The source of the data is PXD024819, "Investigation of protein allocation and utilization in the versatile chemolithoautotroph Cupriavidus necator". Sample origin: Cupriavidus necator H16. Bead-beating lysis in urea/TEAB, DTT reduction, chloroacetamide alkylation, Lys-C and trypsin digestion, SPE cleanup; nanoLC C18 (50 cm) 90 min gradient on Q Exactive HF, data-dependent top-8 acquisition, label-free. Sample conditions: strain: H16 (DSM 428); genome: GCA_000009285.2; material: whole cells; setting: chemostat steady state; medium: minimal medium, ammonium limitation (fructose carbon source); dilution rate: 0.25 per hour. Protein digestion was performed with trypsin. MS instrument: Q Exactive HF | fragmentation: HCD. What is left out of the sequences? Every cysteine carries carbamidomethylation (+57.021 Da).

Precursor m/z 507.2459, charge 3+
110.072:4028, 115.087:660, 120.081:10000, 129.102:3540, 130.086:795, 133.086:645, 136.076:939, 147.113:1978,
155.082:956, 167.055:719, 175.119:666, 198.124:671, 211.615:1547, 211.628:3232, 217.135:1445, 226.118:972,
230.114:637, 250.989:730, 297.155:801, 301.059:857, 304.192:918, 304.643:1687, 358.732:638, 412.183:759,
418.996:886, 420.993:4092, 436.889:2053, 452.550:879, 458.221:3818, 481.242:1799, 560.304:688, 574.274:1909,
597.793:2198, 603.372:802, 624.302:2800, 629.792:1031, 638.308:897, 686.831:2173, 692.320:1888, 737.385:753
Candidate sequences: {"FPQADSHLTTQM[Oxidation]K": "99%"}
PTMs: oxidation on M12
Precursor error: +1.4 ppm
Explained intensity: 61%
Bond coverage: 7 of 12
Residues the ladder does not order: A4-D5, S6-H7, T9-M12
Annotated peaks:
* 120.081 = F immonium
* 110.072 = H immonium
* 458.221 = y12+++
* 129.102 = y1-H2O
* 624.302 = y5
* 686.831 = y12++
* 147.113 = y1
* 574.274 = y10++
* 481.242 = y8++
* 217.135 = a2
* 629.792 = y11-NH3++
* 226.118 = PQ internal
* 638.308 = y11++
* 297.155 = PQA internal
* 130.086 = y1-NH3
* 412.183 = PQAD internal
* 737.385 = y6
* 560.304 = y5-CH4SO
* 198.124 = PQ-CO internal
* 230.114 = TQ internal